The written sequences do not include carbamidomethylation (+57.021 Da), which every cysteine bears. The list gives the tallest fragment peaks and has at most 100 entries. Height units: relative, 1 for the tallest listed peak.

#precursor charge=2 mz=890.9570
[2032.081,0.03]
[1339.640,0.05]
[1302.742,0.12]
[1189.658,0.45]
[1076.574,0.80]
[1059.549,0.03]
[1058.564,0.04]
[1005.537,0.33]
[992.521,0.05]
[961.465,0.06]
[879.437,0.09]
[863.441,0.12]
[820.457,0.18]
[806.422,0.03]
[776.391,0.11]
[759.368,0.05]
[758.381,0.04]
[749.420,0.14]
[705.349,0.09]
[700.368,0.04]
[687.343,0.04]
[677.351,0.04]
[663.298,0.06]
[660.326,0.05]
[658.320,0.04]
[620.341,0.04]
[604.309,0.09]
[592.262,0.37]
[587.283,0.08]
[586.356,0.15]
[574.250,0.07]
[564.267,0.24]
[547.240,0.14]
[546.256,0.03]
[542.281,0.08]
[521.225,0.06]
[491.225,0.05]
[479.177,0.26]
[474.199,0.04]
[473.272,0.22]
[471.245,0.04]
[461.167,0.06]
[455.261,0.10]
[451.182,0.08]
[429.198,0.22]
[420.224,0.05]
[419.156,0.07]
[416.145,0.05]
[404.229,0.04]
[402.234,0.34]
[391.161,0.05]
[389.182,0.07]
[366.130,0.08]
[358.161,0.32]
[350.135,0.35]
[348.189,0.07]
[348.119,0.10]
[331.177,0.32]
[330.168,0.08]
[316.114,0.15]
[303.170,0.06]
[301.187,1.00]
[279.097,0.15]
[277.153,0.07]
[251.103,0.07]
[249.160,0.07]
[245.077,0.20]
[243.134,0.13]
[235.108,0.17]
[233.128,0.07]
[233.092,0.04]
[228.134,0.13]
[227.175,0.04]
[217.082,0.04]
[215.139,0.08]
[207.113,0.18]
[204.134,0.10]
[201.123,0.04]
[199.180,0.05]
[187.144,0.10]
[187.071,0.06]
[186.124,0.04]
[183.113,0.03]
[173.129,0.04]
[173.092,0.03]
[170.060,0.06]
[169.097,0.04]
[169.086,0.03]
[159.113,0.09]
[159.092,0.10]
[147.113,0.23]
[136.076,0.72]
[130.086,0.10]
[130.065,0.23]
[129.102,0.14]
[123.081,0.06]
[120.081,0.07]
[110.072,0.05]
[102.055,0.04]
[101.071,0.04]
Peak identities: 147.113 y1, 204.134 y2, 301.187 y3, 402.234 y4, 473.272 y5, 586.356 y6, 749.420 y7, 820.457 y8, 1005.537 y10, 1076.574 y11, 1189.658 y12, 1302.742 y13, 235.108 b2, 350.135 b3, 479.177 b4, 592.262 b5, 705.349 b6, 961.465 b9, 129.102 y1-18, 130.086 y1-17, 186.124 y2-18, 455.261 y5-18, 1058.564 y11-18, 1059.549 y11-17, 461.167 b4-18, 574.250 b5-18, 207.113 a2, 451.182 a4, 564.267 a5, 677.351 a6, 173.092 internal-AT, 187.071 internal-AD, 199.180 internal-LI-28, 215.139 internal-EL-28, 217.082 internal-DE-28, 227.175 internal-LI, 243.134 internal-EL, 245.077 internal-DE, 249.160 internal-YI-28, 277.153 internal-YI, 316.114 internal-ADE, 358.161 internal-DEL, 429.198 internal-ADEL, 471.245 internal-DELI, 102.055 immonium E, 136.076 immonium Y
Peptide call: YADELIANAAYIATPGK, 99%
Elemental formula: C81H125N19O26
Calculated mass: 1779.9043 Da
Explained intensity: 69%
Neutral mass: 1779.899 Da
Order not shown by the fragments: Y1-A2, N8-A9

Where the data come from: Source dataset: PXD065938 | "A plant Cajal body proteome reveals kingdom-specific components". The sample analysed here came from Nicotiana benthamiana. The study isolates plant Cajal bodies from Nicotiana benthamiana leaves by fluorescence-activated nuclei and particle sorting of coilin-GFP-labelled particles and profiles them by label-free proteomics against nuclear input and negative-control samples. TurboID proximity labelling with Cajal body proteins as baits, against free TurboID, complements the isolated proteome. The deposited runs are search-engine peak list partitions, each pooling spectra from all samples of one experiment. Proteolysis: trypsin. These are deconvoluted peaks, so an ion of higher charge, the precursor included, can appear at its 1+ m/z.